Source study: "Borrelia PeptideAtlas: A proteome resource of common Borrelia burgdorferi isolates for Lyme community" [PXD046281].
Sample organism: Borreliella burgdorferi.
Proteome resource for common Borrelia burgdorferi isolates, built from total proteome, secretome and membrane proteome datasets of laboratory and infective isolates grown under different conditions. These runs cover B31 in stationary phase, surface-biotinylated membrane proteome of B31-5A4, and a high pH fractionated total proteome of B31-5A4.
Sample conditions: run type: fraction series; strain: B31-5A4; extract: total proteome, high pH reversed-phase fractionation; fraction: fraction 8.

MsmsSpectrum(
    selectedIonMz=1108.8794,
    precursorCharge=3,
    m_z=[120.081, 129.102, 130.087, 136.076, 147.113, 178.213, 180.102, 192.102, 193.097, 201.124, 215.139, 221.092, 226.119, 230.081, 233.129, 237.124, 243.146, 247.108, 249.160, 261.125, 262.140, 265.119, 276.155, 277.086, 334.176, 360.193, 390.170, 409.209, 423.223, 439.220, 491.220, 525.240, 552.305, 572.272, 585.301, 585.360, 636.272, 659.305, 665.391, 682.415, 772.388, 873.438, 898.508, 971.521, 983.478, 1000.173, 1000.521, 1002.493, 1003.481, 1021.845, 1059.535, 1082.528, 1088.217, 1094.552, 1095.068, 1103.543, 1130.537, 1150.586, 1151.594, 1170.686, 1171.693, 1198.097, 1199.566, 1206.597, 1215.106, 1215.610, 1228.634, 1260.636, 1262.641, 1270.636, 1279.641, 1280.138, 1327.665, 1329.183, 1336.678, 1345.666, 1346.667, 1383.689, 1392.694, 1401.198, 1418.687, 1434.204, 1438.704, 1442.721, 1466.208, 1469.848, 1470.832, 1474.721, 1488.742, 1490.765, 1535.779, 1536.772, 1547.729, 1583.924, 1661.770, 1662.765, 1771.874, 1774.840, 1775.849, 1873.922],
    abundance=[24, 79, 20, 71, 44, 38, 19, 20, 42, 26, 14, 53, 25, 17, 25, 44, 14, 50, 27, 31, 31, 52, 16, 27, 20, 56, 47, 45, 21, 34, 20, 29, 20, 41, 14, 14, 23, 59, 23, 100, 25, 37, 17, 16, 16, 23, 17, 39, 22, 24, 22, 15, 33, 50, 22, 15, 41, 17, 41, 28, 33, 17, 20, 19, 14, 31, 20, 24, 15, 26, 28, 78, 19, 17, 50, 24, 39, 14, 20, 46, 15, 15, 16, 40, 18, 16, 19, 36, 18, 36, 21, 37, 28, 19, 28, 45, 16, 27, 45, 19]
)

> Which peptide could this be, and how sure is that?
YTIM(ox)ELEELANKVLNSDSKQETLSYFDK, very high

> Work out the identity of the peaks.
- 129.10: y1-H2O
- 1280.14: y22 2+ M+1
- 136.08: imm. Y
- 659.31: y5
- 360.19: b3-H2O
- 265.12: b2
- 247.11: b2-H2O
- 390.17: internal-IM(ox)E
- 409.21: y3
- 1775.85: y15 M+1
- 1662.77: y14 M+1
- 147.11: y1
- 237.12: a2
- 1130.54: y9
- 572.27: y4
- 1346.67: y11 M+1
- 873.44: y7
- 262.14: y2
- 1215.61: y21 2+ M+1
- 525.24: b4
- 1661.77: y14
- 1547.73: y13
- 1279.64: y22 2+
- 1774.84: y15
- 1270.64: y22-H2O 2+
- 772.39: y6
- 1345.67: y11
- 120.08: imm. F
- 636.27: b5-H2O
- 491.22: internal-TIM(ox)E
- 130.09: y1-NH3
- 1206.60: y21-NH3 2+
- 1327.67: y11-H2O
- 1873.92: y16
- 1150.59: y20 2+
- 1215.11: y21 2+